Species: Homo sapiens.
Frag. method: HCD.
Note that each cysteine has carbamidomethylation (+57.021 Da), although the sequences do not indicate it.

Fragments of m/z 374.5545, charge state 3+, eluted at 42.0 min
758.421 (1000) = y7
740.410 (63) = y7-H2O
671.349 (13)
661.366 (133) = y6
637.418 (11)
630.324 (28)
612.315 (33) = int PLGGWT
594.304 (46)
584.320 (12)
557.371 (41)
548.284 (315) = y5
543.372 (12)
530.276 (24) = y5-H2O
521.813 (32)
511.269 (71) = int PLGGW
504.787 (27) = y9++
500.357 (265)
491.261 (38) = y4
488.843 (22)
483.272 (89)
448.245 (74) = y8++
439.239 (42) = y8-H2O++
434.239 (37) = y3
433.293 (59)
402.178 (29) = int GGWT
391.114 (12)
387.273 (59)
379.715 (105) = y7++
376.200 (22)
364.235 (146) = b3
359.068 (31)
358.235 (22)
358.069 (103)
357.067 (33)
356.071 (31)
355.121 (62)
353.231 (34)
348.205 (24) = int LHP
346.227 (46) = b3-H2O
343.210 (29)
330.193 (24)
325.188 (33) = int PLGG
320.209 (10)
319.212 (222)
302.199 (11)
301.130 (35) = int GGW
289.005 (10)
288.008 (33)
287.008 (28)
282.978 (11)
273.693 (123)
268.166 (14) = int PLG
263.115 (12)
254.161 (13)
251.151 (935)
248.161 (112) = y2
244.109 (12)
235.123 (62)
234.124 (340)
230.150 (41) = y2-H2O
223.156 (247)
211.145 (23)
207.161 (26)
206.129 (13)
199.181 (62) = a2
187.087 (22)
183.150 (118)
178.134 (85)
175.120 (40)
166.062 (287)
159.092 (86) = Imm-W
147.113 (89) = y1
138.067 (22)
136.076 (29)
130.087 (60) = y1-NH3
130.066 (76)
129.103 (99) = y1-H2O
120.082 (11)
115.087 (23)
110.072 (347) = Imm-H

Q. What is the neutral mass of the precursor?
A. Evaluating 3 × (m/z − 1.00728) gives 1120.642 Da.

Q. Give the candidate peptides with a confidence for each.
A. LLHPLGGWTK (99%)